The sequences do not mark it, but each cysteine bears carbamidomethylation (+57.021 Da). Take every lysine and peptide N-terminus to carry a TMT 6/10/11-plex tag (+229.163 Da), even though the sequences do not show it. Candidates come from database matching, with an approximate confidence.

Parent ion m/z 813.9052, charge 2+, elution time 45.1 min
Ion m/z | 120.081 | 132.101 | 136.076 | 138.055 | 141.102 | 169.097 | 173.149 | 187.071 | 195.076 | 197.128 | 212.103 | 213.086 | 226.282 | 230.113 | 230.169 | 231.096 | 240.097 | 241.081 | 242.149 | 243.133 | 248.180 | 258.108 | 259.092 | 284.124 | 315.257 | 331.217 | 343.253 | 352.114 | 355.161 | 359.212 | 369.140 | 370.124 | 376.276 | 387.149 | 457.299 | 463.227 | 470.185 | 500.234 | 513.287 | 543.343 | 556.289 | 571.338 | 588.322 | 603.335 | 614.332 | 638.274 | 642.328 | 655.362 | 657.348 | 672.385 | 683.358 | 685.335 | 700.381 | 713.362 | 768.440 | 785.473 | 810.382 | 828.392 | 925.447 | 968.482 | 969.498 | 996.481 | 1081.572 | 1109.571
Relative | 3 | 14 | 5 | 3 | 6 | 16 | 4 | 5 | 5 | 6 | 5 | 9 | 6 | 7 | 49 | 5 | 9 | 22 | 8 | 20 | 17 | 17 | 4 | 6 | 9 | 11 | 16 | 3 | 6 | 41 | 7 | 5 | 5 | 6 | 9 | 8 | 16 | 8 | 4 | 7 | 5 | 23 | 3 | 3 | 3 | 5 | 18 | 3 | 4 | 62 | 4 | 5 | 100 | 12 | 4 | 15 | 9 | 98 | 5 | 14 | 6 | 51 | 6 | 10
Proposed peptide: EPGEADPAIQEEL, probability 0.99
Modified residues: only the fixed ones | Formula: C67[13C]4H112N15[15N]O27 | Calculated mass: 1625.7987 Da | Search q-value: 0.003 | Protein: Tubulin-specific chaperone D (TBCD, Q9BTW9) | Position in protein: 744-756 | Neutral mass: 1625.796 Da | Specificity: one end was not made by the enzyme | Order not fixed by the main ion series: P2-G3, Q10-E12
Marked peaks:
b6+: 828.39
b8+: 996.48
tag ion: 230.17
b1+: 359.21
y2-H2O+: 243.13
b4+: 642.33
int GEA: 258.11
int PGEAD: 470.19
a8+: 968.48
y1+: 132.10
b5+: 713.36
a1+: 331.22
b9+: 1109.57
int GEA-H2O: 240.10
b6-H2O+: 810.38
y4-H2O+: 500.23
int QEE-H2O: 369.14
a9+: 1081.57
int QEE: 387.15
int PGEA: 355.16
int PGE: 284.12
b7+: 925.45
y6-NH3+: 685.34
b3+: 513.29
a4+: 614.33

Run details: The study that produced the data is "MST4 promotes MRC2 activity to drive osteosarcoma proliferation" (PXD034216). Material from Homo sapiens was analysed. Cleaved with trypsin. Measured on Orbitrap Fusion (HCD).